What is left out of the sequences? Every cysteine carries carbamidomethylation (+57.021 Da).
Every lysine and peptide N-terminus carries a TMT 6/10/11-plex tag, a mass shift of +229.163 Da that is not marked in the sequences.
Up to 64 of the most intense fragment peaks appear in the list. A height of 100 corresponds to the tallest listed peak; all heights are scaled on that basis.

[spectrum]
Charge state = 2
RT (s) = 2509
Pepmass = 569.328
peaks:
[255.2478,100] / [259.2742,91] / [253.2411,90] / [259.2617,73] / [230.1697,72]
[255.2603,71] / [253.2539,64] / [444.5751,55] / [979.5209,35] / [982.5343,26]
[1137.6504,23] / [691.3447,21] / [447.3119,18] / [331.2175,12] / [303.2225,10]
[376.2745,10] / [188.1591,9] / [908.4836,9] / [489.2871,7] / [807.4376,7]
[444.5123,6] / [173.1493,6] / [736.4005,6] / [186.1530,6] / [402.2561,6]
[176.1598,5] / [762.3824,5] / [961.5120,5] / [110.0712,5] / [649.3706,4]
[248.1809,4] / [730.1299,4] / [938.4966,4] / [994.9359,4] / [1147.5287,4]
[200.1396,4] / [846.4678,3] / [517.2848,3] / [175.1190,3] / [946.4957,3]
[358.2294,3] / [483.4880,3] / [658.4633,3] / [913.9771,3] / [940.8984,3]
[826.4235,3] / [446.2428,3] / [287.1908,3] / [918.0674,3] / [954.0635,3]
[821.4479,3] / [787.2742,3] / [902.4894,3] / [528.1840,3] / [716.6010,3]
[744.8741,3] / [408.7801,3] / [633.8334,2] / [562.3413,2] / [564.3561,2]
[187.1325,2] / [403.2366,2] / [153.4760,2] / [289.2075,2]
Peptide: TASSN(+0.98)AK
Estimated probability: 90%
Competing matches: -
Mods: deamidation on N5
Chemical formula: C42[13C]8H86N10[15N]2O17
Theoretical neutral mass: 1136.6443 Da
Matched intensity: 21%
Backbone bonds with an ion: 6 of 6
Measured neutral mass: 1136.641 Da
Marked peaks:
  376.2745 y1
  447.3119 y2
  562.3413 y3
  649.3706 y4
  736.4005 y5
  807.4376 y6
  331.2175 b1
  402.2561 b2
  489.2871 b3
  691.3447 b5
  762.3824 b6
  303.2225 a1
  1137.6504 p
  230.1697 tag ion

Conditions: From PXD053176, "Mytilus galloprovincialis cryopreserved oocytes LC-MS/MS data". Species: Mytilus galloprovincialis. Recorded for this sample: material: oocytes; multiplexed conditions: seawater control, DMSO 1.5 M, ethylene glycol 1.5 M, each cryoprotectant with flash freezing or monitored slow freezing; fraction: 3. Digestion of the proteins employed trypsin. Mass spectrometer: LTQ Orbitrap Elite.